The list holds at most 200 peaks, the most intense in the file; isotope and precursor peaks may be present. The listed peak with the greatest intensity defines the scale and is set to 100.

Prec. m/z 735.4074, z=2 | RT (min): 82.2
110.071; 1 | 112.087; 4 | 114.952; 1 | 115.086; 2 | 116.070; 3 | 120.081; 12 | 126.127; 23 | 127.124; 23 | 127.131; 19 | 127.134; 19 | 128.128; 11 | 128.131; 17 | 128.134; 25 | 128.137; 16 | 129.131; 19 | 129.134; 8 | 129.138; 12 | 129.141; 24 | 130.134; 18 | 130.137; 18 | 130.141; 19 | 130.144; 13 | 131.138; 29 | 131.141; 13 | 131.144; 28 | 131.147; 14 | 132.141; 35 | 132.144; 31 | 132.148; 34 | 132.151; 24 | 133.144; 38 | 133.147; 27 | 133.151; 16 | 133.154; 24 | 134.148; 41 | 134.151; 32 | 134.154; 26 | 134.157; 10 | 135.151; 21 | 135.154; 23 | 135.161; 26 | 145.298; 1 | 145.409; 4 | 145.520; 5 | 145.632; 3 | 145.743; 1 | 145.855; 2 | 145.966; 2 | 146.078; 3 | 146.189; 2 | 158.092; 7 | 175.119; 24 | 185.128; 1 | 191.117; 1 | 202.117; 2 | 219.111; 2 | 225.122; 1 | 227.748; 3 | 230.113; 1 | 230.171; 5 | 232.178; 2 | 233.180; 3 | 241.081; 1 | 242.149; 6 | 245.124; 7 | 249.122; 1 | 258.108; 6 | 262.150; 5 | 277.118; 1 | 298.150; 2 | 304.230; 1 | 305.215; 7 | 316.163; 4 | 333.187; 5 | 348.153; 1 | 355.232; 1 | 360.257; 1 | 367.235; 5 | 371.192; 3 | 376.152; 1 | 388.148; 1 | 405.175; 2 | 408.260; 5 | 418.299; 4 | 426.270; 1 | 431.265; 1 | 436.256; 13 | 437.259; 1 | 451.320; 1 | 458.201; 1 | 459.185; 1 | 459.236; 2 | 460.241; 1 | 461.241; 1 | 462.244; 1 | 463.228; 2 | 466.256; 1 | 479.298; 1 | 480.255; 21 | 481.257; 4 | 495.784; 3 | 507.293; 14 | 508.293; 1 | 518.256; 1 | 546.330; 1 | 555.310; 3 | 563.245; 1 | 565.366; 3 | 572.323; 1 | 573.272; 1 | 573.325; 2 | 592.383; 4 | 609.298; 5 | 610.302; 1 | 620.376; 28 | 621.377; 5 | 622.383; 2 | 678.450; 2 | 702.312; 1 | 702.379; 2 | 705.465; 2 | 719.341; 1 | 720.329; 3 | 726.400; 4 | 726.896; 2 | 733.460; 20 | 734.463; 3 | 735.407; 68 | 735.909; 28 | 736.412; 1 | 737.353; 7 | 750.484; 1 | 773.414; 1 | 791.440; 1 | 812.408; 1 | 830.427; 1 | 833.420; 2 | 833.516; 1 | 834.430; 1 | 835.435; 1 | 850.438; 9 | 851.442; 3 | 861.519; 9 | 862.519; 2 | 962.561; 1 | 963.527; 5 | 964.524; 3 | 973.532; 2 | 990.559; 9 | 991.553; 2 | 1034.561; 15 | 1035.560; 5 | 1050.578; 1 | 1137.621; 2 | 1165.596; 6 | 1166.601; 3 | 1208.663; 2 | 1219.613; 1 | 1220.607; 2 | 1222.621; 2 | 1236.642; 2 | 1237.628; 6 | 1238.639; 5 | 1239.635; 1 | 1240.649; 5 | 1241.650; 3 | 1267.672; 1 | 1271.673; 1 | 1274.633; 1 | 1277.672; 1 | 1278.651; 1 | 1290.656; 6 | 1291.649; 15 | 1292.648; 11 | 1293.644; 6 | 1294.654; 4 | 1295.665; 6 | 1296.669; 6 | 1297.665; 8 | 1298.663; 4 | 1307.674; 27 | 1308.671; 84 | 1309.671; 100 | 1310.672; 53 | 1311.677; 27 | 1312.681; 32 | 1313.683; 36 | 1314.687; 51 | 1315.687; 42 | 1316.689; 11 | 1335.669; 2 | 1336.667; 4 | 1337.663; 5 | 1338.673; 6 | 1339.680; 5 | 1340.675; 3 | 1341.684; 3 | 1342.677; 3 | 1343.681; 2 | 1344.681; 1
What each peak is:
175.12  y1 +R
262.15  y2 +S
333.19  y3 +A
480.26  y4 +F
609.30  y5 +E
737.35  y6 +Q
850.44  y7 +L
963.53  y8 +L
1034.56  y9 +A
436.26  b1 +(tmtpro)-M
507.29  b2 +A
620.38  b3 +L
733.46  b4 +L
861.52  b5 +Q
990.56  b6 +E
1137.62  b7 +F
1208.66  b8 +A
158.09  y1-NH3
245.12  y2-NH3
316.16  y3-NH3
462.24  y4-H2O
463.23  y4-NH3
719.34  y6-H2O
720.33  y6-NH3
833.42  y7-NH3
973.53  b6-NH3
408.26  a1
479.30  a2
592.38  a3
705.47  a4
833.52  a5
962.56  a6
726.40  parent-H2O 2+
735.41  parent 2+
348.15  EFA internal
355.23  LLQ internal
371.19  LQE internal
405.18  QEF internal
426.27  ALLQ internal
518.26  LQEF internal
112.09  imm. R-NH3
120.08  imm. F
305.22  intact tag
126.13  reporter ion
127.12  reporter ion
127.13  reporter ion
127.13  reporter ion
128.13  reporter ion
128.13  reporter ion
128.13  reporter ion
128.14  reporter ion
129.13  reporter ion
129.13  reporter ion
129.14  reporter ion
129.14  reporter ion
130.13  reporter ion
130.14  reporter ion
130.14  reporter ion
130.14  reporter ion
131.14  reporter ion
131.14  reporter ion
131.14  reporter ion
131.15  reporter ion
132.14  reporter ion
132.14  reporter ion
132.15  reporter ion
132.15  reporter ion
133.14  reporter ion
133.15  reporter ion
133.15  reporter ion
133.15  reporter ion
134.15  reporter ion
134.15  reporter ion
134.15  reporter ion
134.16  reporter ion
135.15  reporter ion
135.15  reporter ion
135.16  reporter ion
437.26  b1 iso1
481.26  y4 iso1
508.29  b2 iso1
610.30  y5 iso1
621.38  b3 iso1
622.38  b3 iso2
726.90  parent-H2O 2+ iso1
734.46  b4 iso1
735.91  parent 2+ iso1
736.41  parent 2+ iso2
834.43  y7-NH3 iso1
835.44  y7-NH3 iso2
851.44  y7 iso1
862.52  b5 iso1
964.52  y8 iso1
1035.56  y9 iso1
Putative IDs: {"(tmtpro)-MALLQEFASR": "99%"}
Formula: C59[13C]7H109N15[15N]2O18S; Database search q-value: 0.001; Protein: Centrosomal protein of 170 kDa protein B (CEP170B, Q9Y4F5); Residues: 628-637; Order taken from the database: none

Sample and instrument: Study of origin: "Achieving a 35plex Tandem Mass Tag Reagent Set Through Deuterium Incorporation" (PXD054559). Source organism: Homo sapiens. Sample conditions: material: cells. Digest: trypsin. Fragmentation mode: HCD.